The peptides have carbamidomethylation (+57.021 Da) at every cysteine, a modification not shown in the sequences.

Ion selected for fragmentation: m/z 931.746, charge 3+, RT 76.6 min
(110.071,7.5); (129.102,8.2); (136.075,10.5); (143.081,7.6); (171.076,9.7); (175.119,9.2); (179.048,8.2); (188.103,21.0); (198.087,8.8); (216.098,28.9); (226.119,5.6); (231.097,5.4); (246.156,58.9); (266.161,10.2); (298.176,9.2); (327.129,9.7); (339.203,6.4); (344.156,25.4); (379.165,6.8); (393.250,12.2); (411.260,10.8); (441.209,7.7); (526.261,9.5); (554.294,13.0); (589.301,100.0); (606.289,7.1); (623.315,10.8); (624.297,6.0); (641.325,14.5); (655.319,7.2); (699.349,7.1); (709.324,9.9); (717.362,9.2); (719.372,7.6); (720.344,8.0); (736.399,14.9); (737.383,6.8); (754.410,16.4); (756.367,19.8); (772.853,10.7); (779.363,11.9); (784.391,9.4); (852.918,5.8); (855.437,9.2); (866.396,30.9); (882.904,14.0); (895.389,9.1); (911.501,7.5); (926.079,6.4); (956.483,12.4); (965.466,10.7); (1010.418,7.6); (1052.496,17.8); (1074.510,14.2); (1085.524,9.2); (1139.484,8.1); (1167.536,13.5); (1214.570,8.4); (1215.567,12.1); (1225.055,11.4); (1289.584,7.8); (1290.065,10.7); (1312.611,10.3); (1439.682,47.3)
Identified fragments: 246.156 = y2, 1439.682 = y12, 216.098 = b2, 344.156 = y3-NH3, 188.103 = a2, 756.367 = y6, 1074.510 = y18 2+, 1167.536 = y20 2+, 956.483 = y8, 1215.567 = y10 13C, 1225.055 = y21 2+, 266.161 = internal HK, 327.129 = b3-H2O, 784.391 = y13 2+, 1085.524 = y9, 855.437 = y7, 175.119 = y1, 198.087 = b2-H2O, 1214.570 = y10, 720.344 = y12 2+, 110.071 = imm. H, 655.319 = y5, 926.079 = precursor-NH3 3+, 852.918 = y14 2+, 226.119 = internal PQ, 231.097 = internal TE
Top candidate: NTEDGEGQEEHKPQEETVTFFDAR
Confidence in the match: 99%
Other candidates: none in contention
Backbone bonds with an ion: 15 of 23 | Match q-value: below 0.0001 | Protein match: AHNAK nucleoprotein 2 (Ahnak2, A0A7N9VR94) | Position in protein: 3424-3447 | Organism: Mus musculus | Order not shown by the fragments: N1-T2, G5-E6, G7-E10, P13-Q14, F20-D22

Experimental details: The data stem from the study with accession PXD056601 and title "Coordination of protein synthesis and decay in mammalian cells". Sample: Mus musculus. The proteins were cleaved with trypsin. Instrument used: Orbitrap Exploris 480. Fragmentation used: HCD.